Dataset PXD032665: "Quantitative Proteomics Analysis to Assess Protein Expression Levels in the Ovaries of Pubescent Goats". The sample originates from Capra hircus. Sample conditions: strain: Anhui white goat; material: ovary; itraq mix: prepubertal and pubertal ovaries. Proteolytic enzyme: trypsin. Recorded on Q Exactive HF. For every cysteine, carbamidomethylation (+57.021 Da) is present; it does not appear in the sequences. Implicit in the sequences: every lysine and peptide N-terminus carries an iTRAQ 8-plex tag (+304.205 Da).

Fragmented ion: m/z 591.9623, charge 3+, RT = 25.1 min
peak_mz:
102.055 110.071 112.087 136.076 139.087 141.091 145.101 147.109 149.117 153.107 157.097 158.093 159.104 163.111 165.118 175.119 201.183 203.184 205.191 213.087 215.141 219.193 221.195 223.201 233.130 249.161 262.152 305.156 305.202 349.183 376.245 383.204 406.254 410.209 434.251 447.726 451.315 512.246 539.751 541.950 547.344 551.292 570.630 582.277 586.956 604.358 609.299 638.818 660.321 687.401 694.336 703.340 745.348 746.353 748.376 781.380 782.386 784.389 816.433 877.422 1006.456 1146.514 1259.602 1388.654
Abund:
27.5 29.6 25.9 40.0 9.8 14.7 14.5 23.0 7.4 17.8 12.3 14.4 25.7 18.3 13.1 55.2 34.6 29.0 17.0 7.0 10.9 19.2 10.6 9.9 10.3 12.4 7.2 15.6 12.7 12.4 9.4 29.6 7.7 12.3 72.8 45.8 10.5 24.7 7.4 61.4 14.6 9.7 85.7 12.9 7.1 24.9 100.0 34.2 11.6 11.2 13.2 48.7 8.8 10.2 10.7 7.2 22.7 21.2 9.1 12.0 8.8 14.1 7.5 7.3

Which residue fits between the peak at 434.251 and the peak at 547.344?
A difference of 113.093 is observed; it matches leucine or isoleucine (L/I), residue mass 113.084.

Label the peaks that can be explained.
imm E at 102.055 | imm R-NH3 at 112.087 | imm Y at 136.076 | y1-NH3+ at 158.093 | y1+ at 175.119 | y2+ at 262.152 | y5++ at 305.156 | y3+ at 349.183 | y6++ at 383.204 | b1+ at 434.251 | y7++ at 447.726 | y4+ at 512.246 | b2+ at 547.344 | precursor-CH4SO+++ at 570.630 | b3+ at 604.358 | y5+ at 609.299 | b4-CH4SO+ at 687.401 | y6-NH3+ at 748.376 | y7-NH3+ at 877.422 | y8-NH3+ at 1006.456

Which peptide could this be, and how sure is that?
{"ELGM(ox)EERPYSSR": "99%"}